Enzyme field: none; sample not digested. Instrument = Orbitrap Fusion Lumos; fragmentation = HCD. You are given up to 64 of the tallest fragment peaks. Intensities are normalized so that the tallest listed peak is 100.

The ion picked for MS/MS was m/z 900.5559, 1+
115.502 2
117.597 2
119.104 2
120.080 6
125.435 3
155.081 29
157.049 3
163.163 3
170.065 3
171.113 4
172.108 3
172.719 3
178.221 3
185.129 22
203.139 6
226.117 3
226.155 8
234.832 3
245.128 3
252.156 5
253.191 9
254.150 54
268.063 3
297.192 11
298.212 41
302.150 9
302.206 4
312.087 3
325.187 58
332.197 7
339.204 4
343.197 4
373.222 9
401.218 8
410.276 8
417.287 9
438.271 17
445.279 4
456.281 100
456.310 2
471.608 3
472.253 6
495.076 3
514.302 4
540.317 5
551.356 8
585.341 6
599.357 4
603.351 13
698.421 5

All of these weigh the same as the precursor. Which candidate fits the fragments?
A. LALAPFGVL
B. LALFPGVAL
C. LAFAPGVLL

The answer is B. Compare the matched b and y ions: 3 for A, 9 for B and 2 for C.

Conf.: 0.99
Annotated peaks:
120.080 → Imm-F
185.129 → b2
203.139 → y2
254.150 → internal-PGV
298.212 → b3
302.150 → internal-FPG
302.206 → y3
325.187 → internal-PGVA
332.197 → internal-ALF
401.218 → internal-FPGV
417.287 → a4
445.279 → b4
456.281 → y5
599.357 → b6
603.351 → y6
698.421 → b7